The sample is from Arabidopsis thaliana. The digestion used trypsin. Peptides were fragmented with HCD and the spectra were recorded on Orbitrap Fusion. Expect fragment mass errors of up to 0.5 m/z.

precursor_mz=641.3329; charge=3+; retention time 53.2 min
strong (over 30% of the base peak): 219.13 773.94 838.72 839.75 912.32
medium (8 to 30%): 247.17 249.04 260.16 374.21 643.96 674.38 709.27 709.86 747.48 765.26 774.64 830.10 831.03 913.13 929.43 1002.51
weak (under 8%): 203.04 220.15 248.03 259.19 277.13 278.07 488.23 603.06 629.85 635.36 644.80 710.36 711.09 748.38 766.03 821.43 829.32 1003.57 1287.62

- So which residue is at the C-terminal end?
  K, that is, lysine.

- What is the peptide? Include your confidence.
  VFEEMQRPGTPLYNIK
Confidence: confident

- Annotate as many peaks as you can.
  219.13 = a2, 247.17 = b2, 260.16 = y2, 374.21 = y3, 488.23 = b4-NH3, 643.96 = y11^2, 709.86 = y12^2, 747.48 = y6, 748.38 = y6+i, 773.94 = y13^2, 829.32 = y14-H2O^2, 838.72 = y14^2, 912.32 = y15^2, 1002.51 = y9, 1003.57 = y9+i

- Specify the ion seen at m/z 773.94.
  Ion y13^2 is the peak at m/z 773.94: the last 13 residues (EMQRPGTPLYNIK), charge 2+.